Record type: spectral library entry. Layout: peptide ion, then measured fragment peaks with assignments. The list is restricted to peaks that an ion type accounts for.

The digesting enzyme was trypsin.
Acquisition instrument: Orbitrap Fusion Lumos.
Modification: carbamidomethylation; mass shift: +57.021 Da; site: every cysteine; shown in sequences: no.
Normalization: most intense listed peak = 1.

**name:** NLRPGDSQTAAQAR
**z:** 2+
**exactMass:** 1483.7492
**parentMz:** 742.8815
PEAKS
mz[112.086]=0.012 imm R-NH3
mz[175.119]=0.037 y1
mz[200.139]=0.039 a2
mz[228.134]=0.023 b2
mz[384.235]=0.047 b3
mz[620.807]=0.012 y12-NH3++
mz[653.336]=0.094 b6
mz[733.873]=0.011 parent-H2O++
mz[832.425]=0.106 y8
mz[1004.469]=0.011 y10
mz[1040.508]=0.012 b10
mz[1083.546]=0.014 a11
mz[1084.507]=0.011 y11-NH3
mz[1101.527]=0.171 y11
mz[1111.546]=0.026 b11
mz[1240.610]=0.014 y12-NH3
mz[1484.752]=1.000 parent
Assignment confidence: near certain, 99%

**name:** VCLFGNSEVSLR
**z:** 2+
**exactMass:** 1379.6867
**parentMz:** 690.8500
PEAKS
mz[120.081]=0.045 imm F
mz[133.043]=0.035 imm C(cam)
mz[158.092]=0.011 y1-NH3
mz[175.119]=0.095 y1
mz[183.112]=0.013 internal SL-H2O
mz[201.123]=0.012 internal SL
mz[217.082]=0.011 internal SE
mz[232.111]=0.116 a2
mz[233.164]=0.037 internal LF-CO
mz[246.126]=0.162 internal CL-CO
mz[260.106]=0.586 b2
mz[261.159]=0.015 internal LF
mz[274.121]=0.076 internal CL
mz[288.203]=0.022 y2
mz[319.139]=0.010 internal FGN
mz[373.189]=0.146 b3
mz[375.234]=0.084 y3
mz[421.191]=0.049 internal CLF
mz[474.303]=0.089 y4
mz[603.347]=0.057 y5
mz[673.356]=0.023 y6-NH3
mz[787.395]=0.029 y7-NH3
mz[804.420]=0.132 y7
mz[843.428]=0.015 y8-H2O
mz[844.417]=0.058 y8-NH3
mz[861.441]=0.818 y8
mz[990.495]=0.021 y9-H2O
mz[991.481]=0.053 y9-NH3
mz[1008.508]=1.000 y9
mz[1103.580]=0.016 y10-H2O
mz[1104.567]=0.043 y10-NH3
mz[1121.592]=0.808 y10
mz[1281.617]=0.042 y11
Assignment confidence: near certain, 99%

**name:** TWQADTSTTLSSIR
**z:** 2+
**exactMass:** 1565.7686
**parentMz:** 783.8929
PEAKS
mz[101.071]=0.206 imm Q
mz[159.091]=0.123 imm W
mz[172.108]=0.067 internal QA-CO
mz[173.128]=0.030 internal LS-CO
mz[175.119]=0.158 y1
mz[189.087]=0.022 internal TS
mz[200.102]=0.089 internal QA
mz[201.122]=0.042 internal LS
mz[260.139]=0.839 a2
mz[288.133]=0.564 b2
mz[375.234]=0.067 y3
mz[416.190]=0.123 b3
mz[462.265]=0.167 y4
mz[487.228]=0.048 b4
mz[575.350]=0.121 y5
mz[676.400]=0.173 y6
mz[777.447]=0.244 y7
mz[864.474]=0.370 y8
mz[965.523]=0.721 y9
mz[1062.541]=0.062 y10-H2O
mz[1080.550]=0.658 y10
mz[1133.583]=0.098 y11-H2O
mz[1151.588]=1.000 y11
mz[1261.636]=0.256 y12-H2O
mz[1279.646]=0.695 y12
Assignment confidence: near certain, 99%

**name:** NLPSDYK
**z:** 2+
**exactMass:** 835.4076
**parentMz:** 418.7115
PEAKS
mz[129.102]=0.186 y1-H2O
mz[130.086]=0.080 y1-NH3
mz[136.076]=0.164 imm Y
mz[147.113]=0.202 y1
mz[148.118]=0.020 y1 13C
mz[157.096]=0.023 internal PS-CO
mz[167.082]=0.030 internal PS-H2O
mz[185.092]=0.057 internal PS
mz[200.139]=1.000 a2
mz[228.134]=0.090 b2
mz[282.108]=0.083 internal PSD-H2O
mz[292.165]=0.053 y2-H2O
mz[300.119]=0.403 internal PSD
mz[310.176]=0.454 y2
mz[366.127]=0.015 internal SDY
mz[425.203]=0.086 y3
mz[463.182]=0.106 internal PSDY
mz[494.227]=0.029 y4-H2O
mz[512.234]=0.198 y4
mz[591.279]=0.069 y5-H2O
mz[609.287]=0.810 y5
Assignment confidence: near certain, 98%